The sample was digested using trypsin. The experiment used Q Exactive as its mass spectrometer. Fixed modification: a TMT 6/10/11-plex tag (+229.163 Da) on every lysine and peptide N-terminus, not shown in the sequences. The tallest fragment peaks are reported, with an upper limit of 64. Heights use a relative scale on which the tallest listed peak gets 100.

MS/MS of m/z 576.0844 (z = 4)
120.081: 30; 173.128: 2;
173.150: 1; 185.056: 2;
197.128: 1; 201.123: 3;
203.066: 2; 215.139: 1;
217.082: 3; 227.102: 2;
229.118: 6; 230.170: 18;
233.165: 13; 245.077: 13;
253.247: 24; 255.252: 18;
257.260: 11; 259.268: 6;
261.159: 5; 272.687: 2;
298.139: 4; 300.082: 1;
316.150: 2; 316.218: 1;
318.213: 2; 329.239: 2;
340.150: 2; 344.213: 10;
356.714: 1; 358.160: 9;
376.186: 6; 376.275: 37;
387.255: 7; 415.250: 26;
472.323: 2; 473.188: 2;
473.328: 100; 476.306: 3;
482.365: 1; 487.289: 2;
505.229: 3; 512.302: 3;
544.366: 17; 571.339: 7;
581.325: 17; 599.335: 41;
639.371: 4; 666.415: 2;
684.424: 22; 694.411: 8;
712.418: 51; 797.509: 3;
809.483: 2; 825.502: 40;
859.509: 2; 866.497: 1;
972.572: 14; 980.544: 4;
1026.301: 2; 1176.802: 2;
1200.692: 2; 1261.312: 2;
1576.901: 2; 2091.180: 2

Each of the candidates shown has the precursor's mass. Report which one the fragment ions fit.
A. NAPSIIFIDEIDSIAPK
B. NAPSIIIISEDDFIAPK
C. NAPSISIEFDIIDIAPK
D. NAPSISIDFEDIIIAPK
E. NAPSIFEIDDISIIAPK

Candidate A.

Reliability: 99%
Labelled peaks:
120.081 → immonium F
173.128 → SI-CO internal
185.056 → DS-H2O internal
201.123 → SI internal
203.066 → DS internal
217.082 → DE-CO internal
229.118 → ID internal
230.170 → cleaved tag
233.165 → IF-CO internal
245.077 → DE internal
261.159 → IF internal
272.687 → y3++
298.139 → IDS-H2O internal
316.150 → IDS internal
316.218 → a1
340.150 → IDE-H2O internal
344.213 → b1
358.160 → IDE internal
376.186 → FID internal
376.275 → y1
387.255 → a2
415.250 → b2
473.188 → DEID internal
473.328 → y2
505.229 → FIDE internal
512.302 → b3
544.366 → y3
571.339 → a4
581.325 → b4-H2O
599.335 → b4
684.424 → a5
694.411 → b5-H2O
712.418 → b5
797.509 → a6
825.502 → b6
859.509 → y6
972.572 → b7
1200.692 → b9